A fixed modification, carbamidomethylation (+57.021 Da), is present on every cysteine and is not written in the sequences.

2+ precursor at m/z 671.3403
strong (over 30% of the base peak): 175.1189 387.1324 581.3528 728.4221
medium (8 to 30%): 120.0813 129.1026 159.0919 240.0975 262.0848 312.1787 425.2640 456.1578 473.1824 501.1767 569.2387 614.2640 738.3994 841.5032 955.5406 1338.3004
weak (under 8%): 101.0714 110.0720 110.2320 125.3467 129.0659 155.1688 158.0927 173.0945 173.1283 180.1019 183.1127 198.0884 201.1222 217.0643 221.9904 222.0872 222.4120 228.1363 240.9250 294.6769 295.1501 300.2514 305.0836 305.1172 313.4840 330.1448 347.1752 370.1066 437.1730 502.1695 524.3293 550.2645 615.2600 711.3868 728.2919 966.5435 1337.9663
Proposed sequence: (-17.03)-QQM(+15.99)NIFGVIHR (confidence 0.99)
Mods: cyclisation to pyroglutamate on the N-terminus and oxidation on M3; Formula: C59H92N18O16S; Calculated mass: 1340.6659 Da; Precursor error: +0.1 ppm; Share of listed intensity explained: 70%; Bonds covered: 9 of 10; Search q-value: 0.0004; Observed mass: 1340.666 Da
Peak assignments:
101.0714	imm Q
110.0720	imm H
120.0813	imm F
158.0927	y1-NH3
175.1189	y1
222.0872	b2-H2O
228.1363	int(NI)
240.0975	b2
262.0848	int(M(+15.99)N)
295.1501	y2-NH3
312.1787	y2
370.1066	b3-NH3
387.1324	b3
425.2640	y3
473.1824	a4
501.1767	b4
524.3293	y4
550.2645	b5-CH4SO
581.3528	y5
614.2640	b5
711.3868	y6-NH3
728.4221	y6
841.5032	y7
955.5406	y8

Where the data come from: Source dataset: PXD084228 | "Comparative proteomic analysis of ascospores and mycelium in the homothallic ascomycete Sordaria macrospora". This one is from Sordaria macrospora. Sample details: genotype: wild type; medium: SWG medium. Proteolytic enzyme: trypsin. Fragmentation was carried out by HCD, with Q Exactive HF as the instrument.